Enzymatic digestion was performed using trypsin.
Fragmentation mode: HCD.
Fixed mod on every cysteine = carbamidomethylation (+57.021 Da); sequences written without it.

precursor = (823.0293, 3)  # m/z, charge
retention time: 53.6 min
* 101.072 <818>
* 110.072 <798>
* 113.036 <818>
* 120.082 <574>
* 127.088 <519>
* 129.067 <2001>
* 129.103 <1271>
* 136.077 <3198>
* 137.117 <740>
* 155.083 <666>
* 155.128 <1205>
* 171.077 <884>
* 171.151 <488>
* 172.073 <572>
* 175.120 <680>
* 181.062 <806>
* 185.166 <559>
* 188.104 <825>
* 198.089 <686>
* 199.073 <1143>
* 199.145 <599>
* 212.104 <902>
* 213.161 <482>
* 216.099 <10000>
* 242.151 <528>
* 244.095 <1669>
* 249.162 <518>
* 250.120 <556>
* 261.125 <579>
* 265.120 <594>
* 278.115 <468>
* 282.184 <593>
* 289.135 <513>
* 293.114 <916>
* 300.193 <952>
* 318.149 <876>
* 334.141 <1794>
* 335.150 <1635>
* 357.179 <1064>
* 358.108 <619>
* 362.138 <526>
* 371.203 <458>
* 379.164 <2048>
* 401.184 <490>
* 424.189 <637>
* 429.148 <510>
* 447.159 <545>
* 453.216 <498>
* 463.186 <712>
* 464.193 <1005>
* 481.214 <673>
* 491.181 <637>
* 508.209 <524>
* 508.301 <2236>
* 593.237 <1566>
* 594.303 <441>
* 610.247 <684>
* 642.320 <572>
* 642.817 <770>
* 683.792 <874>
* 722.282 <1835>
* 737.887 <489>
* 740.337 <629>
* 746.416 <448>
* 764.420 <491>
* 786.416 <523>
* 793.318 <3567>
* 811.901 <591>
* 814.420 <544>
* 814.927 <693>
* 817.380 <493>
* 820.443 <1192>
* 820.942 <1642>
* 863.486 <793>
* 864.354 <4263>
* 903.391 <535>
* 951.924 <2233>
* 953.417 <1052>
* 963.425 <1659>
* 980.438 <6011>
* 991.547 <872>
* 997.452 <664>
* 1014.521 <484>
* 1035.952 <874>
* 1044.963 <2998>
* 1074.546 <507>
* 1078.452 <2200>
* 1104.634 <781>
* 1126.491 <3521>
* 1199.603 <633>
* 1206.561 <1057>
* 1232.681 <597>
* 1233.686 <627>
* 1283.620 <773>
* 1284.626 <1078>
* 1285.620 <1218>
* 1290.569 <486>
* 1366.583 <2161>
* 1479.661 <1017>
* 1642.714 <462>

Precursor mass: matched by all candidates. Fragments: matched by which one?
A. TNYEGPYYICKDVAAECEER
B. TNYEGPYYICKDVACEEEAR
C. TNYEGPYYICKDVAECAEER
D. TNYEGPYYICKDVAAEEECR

D
b and y ions matched: 21 for A, 20 for B, 19 for C and 23 for D.

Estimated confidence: 0.99
Assignments: {"127.088": "internal GP-CO", "136.077": "immonium Y", "155.083": "internal GP", "175.120": "y1", "188.104": "a2", "198.089": "b2-H2O", "199.073": "b2-NH3", "216.099": "b2", "242.151": "internal VAA", "250.120": "internal NY-CO", "261.125": "internal PY", "265.120": "internal YE-CO", "278.115": "internal NY", "289.135": "internal CK", "293.114": "internal YE", "318.149": "internal GPY", "335.150": "y2", "357.179": "internal DVAA", "362.138": "b3-NH3", "379.164": "b3", "424.189": "internal PYY", "464.193": "y3", "481.214": "internal GPYY", "491.181": "b4-NH3", "508.209": "b4", "593.237": "y4", "683.792": "y11++", "722.282": "y5", "740.337": "y12++", "793.318": "y6", "864.354": "y7", "903.391": "y14++", "951.924": "y15++", "963.425": "y8", "980.438": "y16++", "1035.952": "y17-H2O++", "1044.963": "y17++", "1078.452": "y9", "1126.491": "y18++", "1206.561": "y10", "1366.583": "y11", "1479.661": "y12", "1642.714": "y13"}